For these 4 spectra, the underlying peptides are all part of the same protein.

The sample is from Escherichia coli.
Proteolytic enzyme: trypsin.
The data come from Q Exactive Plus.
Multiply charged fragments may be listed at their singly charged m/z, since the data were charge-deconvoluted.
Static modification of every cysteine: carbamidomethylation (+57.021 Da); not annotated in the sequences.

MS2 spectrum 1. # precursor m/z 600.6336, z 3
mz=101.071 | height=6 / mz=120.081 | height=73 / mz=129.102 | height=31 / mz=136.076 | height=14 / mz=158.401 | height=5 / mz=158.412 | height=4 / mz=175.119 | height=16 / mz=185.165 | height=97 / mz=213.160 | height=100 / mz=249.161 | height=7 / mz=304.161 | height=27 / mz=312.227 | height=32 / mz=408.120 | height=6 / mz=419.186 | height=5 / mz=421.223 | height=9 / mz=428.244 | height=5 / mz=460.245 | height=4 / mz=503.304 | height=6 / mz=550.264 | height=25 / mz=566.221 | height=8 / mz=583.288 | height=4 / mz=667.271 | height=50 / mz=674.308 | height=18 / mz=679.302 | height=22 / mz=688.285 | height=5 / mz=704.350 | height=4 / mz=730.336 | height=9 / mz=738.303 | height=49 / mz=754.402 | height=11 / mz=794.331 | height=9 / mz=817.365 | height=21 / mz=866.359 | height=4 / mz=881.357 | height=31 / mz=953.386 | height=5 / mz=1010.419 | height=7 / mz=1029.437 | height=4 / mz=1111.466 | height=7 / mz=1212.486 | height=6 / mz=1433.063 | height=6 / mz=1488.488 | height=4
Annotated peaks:
y1: 175.119
y2: 304.161
y3: 419.186
y4: 566.221
y5: 667.271
y6: 738.303
y7: 866.359
y8: 953.386
y9: 1010.419
y10: 1111.466
y12++: 688.285
b2: 213.160
b3: 312.227
y6-CH4SO: 674.308
a2: 185.165
imm(Q): 101.071
imm(Y): 136.076
Suggested sequence: IVVIYTTGSQATM(ox)DER
Posterior probability: 99%
Runners-up: -

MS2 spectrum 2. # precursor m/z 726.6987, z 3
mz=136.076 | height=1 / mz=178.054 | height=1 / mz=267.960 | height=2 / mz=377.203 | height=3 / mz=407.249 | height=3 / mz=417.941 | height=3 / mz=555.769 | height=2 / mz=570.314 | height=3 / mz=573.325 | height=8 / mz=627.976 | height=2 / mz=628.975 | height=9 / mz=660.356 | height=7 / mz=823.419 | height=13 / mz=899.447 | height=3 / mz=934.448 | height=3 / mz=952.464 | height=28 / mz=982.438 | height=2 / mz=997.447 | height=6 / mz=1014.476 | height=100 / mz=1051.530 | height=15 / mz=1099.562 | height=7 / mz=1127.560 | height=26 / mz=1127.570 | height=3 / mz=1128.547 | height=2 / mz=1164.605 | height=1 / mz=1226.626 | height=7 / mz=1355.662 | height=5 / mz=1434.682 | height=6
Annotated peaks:
y3: 377.203
y5: 573.325
y6: 660.356
y7: 823.419
y8: 952.464
y9: 1051.530
y10: 1164.605
b3: 407.249
b4: 570.314
b7: 899.447
b8: 1014.476
b9: 1127.560
b10: 1226.626
b11: 1355.662
y8-H2O: 934.448
b8-NH3: 997.447
b9-NH3++: 555.769
a9: 1099.562
imm(Y): 136.076
Suggested sequence: RIHYSQNDLVEYSPVTEK
Posterior probability: 99%
Runners-up: -

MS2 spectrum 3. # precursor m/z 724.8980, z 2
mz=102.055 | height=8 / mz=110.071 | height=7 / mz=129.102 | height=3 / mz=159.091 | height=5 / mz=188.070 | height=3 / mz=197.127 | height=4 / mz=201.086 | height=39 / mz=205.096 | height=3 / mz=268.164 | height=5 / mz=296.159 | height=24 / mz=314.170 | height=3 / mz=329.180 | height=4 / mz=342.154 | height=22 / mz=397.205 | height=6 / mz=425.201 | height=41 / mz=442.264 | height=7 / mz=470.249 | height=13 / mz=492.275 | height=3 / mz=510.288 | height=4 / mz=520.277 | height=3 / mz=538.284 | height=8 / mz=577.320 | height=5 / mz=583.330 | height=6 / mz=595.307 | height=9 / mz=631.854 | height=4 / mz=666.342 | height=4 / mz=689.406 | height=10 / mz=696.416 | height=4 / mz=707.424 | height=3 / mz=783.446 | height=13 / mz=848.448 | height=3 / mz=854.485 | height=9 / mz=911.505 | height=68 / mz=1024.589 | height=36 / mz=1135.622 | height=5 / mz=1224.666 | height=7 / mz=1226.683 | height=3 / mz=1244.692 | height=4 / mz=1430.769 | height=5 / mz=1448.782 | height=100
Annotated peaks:
y1: 205.096
y2: 342.154
y3: 470.249
y4: 583.330
y5: 696.416
y6: 783.446
y7: 854.485
y8: 911.505
y9: 1024.589
y10++: 577.320
y11: 1224.666
b3: 296.159
b4: 425.201
b5: 538.284
b6: 595.307
b7: 666.342
b12: 1244.692
y10-H2O: 1135.622
b5-H2O: 520.277
b9-H2O: 848.448
b12-H2O: 1226.683
a2: 197.127
a3: 268.164
a4: 397.205
a5: 510.288
precursor: 1448.782
int. AE: 201.086
int. IAE: 314.170
int. IGAS: 329.180
imm(E): 102.055
imm(H): 110.071
imm(W): 159.091
Suggested sequence: (pyro)-QIAEIGASLIKHW
Posterior probability: 99%
Runners-up: -

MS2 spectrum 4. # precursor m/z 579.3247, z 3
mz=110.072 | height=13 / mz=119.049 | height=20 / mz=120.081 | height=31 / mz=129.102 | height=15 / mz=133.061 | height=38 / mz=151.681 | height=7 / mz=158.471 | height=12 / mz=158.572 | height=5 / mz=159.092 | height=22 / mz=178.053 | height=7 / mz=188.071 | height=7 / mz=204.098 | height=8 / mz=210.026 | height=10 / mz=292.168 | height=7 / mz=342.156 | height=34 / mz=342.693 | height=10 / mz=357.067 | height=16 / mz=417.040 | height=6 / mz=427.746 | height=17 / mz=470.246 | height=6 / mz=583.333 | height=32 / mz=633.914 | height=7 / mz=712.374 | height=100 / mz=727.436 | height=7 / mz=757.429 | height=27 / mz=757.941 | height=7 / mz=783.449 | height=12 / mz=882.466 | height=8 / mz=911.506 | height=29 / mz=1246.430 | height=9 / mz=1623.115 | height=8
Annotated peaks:
y2: 342.156
y3: 470.246
y6: 783.449
y7++: 427.746
y8: 911.506
b5: 583.333
b5++: 292.168
b6: 712.374
b8: 882.466
b14-H2O++: 757.429
b14-NH3++: 757.941
imm(H): 110.072
imm(W): 159.092
Suggested sequence: NRQIAEIGASLIKHW
Posterior probability: 99%
Runners-up: -

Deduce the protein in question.
Beta-lactamase (blaTEM-1, Q4AE67).

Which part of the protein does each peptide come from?
RIHYSQNDLVEYSPVTEK (92-109), IVVIYTTGSQATMDER (256-271), NRQIAEIGASLIKHW (272-286), QIAEIGASLIKHW (274-286).

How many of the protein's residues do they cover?
17% coverage, from 49 of 286 residues.